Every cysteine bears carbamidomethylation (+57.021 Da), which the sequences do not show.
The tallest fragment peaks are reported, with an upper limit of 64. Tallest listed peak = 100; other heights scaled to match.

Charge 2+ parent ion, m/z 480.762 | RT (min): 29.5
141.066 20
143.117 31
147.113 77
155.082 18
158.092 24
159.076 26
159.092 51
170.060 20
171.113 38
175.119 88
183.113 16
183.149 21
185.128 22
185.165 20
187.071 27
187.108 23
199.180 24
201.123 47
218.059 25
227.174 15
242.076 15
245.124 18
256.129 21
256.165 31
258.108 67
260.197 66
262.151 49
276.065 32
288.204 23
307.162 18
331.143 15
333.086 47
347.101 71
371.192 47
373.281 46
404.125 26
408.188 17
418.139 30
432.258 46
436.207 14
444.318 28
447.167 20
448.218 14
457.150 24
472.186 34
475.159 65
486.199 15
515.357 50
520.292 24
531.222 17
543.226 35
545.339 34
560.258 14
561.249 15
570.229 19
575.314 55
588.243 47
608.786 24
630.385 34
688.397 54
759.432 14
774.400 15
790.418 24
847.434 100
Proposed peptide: IGCDAALLK - 99%
PTMs: only the fixed ones
Chemical formula: C41H73N11O13S
Calculated monoisotopic mass: 959.5110 Da
Matched intensity: 43%
Cleavages seen: 8 of 8
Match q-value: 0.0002
Protein: pyridoxal 5'-phosphate synthase (glutamine hydrolyzing) (MMYC01_203934, A0A175WCW2)
Location: 204-212
Protein's organism: Madurella mycetomatis
Specificity: one end was not made by the enzyme
Residues the ladder does not order: none
Peak identities:
147.113 y1
260.197 y2
373.281 y3
444.318 y4
515.357 y5
630.385 y6
790.418 y7
847.434 y8
171.113 b2
331.143 b3
588.243 b6
570.229 b6-H2O
143.117 a2
256.165 int AAL
258.108 int DAA
333.086 int GCD
347.101 int CDA
371.192 int DAAL
404.125 int GCDA
418.139 int CDAA

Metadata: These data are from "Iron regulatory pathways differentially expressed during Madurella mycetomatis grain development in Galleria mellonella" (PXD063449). Sample: Madurella mycetomatis. Recorded for this sample: strain: MM55; material: mycelia; treatment: iron limitation; time: 7 days; medium: iron-deplete yeast nitrogen base with glucose and glutamine, pH 6.5; extract: SDS lysate, FASP tryptic digest. Protease for the digest: trypsin. The instrument was Q Exactive, and the fragmentation method was HCD.